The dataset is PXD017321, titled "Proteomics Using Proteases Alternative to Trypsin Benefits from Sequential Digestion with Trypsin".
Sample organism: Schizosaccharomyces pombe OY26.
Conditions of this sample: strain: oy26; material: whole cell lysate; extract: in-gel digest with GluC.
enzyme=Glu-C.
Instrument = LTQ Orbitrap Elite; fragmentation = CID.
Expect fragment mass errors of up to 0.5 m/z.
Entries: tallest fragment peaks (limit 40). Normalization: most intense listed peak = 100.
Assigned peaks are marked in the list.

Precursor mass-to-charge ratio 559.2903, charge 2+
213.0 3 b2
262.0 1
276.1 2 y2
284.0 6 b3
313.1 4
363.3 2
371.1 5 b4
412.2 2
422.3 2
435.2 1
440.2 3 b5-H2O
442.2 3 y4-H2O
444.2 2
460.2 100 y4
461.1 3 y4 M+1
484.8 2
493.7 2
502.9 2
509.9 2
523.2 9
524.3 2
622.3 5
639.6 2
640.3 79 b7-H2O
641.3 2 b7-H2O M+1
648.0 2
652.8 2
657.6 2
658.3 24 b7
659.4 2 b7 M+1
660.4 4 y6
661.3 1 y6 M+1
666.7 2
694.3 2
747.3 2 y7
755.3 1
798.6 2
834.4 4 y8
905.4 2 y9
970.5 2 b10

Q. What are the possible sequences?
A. [Acetyl]-AVASSTVPSKE
Probability: 0.99

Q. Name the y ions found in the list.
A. y2, y4, y6, y7, y8 and y9.